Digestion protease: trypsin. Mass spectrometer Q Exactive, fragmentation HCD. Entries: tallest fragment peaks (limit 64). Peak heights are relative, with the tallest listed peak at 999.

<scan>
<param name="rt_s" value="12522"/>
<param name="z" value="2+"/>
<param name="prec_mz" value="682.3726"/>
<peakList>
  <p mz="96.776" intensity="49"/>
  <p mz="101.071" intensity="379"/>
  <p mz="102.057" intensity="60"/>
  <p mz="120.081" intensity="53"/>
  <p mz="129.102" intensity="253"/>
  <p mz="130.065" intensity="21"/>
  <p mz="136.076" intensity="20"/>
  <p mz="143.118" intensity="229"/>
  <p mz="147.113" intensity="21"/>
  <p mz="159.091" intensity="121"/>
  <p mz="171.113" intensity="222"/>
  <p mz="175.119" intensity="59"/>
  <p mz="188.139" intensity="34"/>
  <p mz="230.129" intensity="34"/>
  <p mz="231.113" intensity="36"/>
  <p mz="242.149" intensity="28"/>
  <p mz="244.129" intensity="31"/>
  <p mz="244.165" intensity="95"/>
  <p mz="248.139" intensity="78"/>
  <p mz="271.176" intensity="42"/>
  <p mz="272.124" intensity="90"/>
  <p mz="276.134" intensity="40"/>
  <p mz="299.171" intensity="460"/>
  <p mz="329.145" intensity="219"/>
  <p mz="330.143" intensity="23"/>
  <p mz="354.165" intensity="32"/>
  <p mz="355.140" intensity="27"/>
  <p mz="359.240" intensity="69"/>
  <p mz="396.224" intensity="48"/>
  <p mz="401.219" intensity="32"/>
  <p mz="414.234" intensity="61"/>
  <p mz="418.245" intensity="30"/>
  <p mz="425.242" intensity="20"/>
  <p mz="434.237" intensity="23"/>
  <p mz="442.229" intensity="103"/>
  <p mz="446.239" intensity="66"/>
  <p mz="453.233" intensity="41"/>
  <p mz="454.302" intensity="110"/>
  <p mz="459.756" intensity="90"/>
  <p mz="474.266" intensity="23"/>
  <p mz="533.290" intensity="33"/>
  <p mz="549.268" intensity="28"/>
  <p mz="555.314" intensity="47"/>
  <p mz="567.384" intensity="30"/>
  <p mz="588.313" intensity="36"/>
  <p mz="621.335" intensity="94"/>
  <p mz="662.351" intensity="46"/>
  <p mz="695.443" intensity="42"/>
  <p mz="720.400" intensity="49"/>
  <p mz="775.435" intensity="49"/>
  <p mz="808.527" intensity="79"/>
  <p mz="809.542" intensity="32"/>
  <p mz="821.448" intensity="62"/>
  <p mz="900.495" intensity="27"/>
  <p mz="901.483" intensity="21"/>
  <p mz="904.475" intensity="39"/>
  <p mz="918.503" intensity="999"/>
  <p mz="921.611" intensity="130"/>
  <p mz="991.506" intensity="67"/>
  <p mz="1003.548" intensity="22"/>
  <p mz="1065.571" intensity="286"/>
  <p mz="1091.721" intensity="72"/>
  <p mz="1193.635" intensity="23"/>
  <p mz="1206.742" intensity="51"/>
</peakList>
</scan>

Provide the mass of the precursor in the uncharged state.
Taking the proton mass 1.00728 off the m/z and then multiplying by 2 gives 1362.731 Da.

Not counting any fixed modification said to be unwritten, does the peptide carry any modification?
No.

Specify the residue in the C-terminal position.
Arginine (R)

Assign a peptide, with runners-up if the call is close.
GLQFPTVFDAIR - 0.99

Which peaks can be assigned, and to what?
101.071 (Q immonium); 120.081 (F immonium); 143.118 (a2+); 171.113 (b2+); 175.119 (y1+); 242.149 (int. LQ); 248.139 (int. QF-CO); 271.176 (a3+); 276.134 (int. QF); 299.171 (b3+); 359.240 (y3+); 418.245 (a4+); 446.239 (b4+); 459.756 (y8++); 474.266 (y4+); 533.290 (y9++); 588.313 (y10-H2O++); 621.335 (y5+); 720.400 (y6+); 821.448 (y7+); 900.495 (y8-H2O+); 901.483 (y8-NH3+); 918.503 (y8+); 1065.571 (y9+); 1193.635 (y10+)

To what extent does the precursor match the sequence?
Expected m/z 682.3721; deviation +0.8 ppm.

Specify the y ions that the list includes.
y1, y3, y4, y5, y6, y7, y8, y9 and y10.

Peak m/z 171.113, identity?
The identity of the m/z 171.113 peak is b2+: the first 2 residues (GL), charge 1+.

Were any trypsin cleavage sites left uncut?
None.